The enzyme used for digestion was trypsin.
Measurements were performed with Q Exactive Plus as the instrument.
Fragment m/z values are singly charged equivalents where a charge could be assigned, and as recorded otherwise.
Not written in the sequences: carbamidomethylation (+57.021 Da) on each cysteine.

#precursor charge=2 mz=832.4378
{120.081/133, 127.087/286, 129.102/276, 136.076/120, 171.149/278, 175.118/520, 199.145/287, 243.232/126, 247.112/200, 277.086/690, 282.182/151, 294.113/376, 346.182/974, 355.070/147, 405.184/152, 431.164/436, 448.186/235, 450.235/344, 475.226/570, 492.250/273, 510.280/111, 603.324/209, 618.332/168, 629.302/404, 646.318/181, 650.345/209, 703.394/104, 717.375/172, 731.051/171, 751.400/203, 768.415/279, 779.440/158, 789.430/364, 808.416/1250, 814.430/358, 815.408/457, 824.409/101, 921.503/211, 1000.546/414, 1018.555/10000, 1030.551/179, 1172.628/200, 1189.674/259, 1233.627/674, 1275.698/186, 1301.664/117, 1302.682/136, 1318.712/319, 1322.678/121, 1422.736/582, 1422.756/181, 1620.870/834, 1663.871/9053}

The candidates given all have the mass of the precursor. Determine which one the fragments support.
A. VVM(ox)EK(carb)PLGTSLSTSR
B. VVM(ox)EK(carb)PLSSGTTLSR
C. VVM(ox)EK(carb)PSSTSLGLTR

(A)

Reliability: 0.90
Peak annotations: y1 175.118, y4 450.235, y6 650.345, y7 751.400, y8 808.416, y9 921.503, y10 1018.555, y11 1189.674, y12 1318.712, b2 199.145, b3 346.182, b4 475.226, b5 646.318, b12 1301.664, y10-H2O 1000.546, y11-NH3 1172.628, b3-CH4SO 282.182, b5-NH3 629.302, a2 171.149, a5 618.332, precursor 1663.871, int(VM(ox)) 247.112, int(M(ox)E) 277.086, int(M(ox)EK(carb)) 448.186